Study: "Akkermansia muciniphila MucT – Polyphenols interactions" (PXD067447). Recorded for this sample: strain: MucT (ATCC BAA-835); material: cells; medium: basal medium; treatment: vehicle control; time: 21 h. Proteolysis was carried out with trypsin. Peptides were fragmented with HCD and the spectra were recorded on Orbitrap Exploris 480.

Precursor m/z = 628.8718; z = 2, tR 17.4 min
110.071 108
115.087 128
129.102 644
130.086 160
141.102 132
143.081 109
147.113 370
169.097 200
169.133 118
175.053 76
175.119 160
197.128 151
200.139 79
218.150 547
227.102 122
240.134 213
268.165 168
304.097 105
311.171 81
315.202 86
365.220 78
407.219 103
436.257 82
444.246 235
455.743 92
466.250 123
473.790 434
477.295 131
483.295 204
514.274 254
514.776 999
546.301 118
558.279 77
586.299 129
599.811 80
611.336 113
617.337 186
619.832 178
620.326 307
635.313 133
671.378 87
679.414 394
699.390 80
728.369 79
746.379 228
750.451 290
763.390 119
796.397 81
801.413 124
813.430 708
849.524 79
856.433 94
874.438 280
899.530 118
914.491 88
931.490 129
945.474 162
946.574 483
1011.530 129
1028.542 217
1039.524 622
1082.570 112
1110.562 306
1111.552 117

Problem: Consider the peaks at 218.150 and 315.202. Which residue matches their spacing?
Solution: The separation is 97.052, consistent with proline (P) at residue mass 97.053.

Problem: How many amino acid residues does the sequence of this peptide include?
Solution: Residue count: 14.

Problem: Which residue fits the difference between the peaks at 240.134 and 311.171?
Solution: The difference is 71.037, which corresponds to alanine (A), residue mass 71.037.

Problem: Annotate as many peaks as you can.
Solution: 129.10 is y1-H2O, 218.15 is y2, 946.57 is y10, 473.79 is y10(2+), 679.41 is y7, 147.11 is y1, 750.45 is y8, 240.13 is b3, 483.30 is y5, 268.17 is internal APV, 130.09 is y1-NH3, 115.09 is a2, 143.08 is b2, 315.20 is y3, 436.26 is internal PAPVA, 311.17 is b4, 200.14 is y2-H2O, 849.52 is y9, 365.22 is internal PAPV

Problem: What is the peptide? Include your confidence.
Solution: AAPAPVAPVPAPAK
Match confidence: 99%

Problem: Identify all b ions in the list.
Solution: b2, b3 and b4.

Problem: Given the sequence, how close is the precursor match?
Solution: The mass error is +0.2 ppm, as the calculated m/z is 628.8717.

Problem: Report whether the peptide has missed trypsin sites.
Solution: None present.